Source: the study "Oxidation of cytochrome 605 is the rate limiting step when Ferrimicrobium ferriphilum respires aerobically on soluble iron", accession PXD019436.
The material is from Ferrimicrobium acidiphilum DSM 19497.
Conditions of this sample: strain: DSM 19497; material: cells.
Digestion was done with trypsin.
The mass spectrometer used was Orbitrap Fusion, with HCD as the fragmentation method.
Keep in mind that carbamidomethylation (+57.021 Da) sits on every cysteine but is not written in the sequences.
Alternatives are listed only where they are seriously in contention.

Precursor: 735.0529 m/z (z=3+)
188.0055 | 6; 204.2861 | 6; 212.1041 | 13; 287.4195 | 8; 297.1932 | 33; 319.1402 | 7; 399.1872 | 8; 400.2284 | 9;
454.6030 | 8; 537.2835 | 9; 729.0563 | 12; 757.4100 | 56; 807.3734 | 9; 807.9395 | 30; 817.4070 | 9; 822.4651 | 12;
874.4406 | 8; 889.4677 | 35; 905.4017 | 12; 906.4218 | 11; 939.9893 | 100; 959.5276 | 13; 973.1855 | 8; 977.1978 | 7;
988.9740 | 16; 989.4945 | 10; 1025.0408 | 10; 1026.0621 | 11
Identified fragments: 400.2284 = y4 | 537.2835 = y5 | 822.4651 = y8 | 959.5276 = y9 | 757.4100 = y14++ | 807.9395 = y15++ | 889.4677 = y16++ | 939.9893 = y17++ | 1025.0408 = y19++ | 212.1041 = b3 | 729.0563 = precursor-H2O+++
Best hit: GPGITYTPINMVHATLHPGAR [0.99]
Formula: C98H155N29O27S; Calculated mass: 2202.1368 Da; Mass error: +0.0 ppm; Matched intensity: 63%; Bonds covered: 10 of 20; Measured neutral mass: 2202.137 Da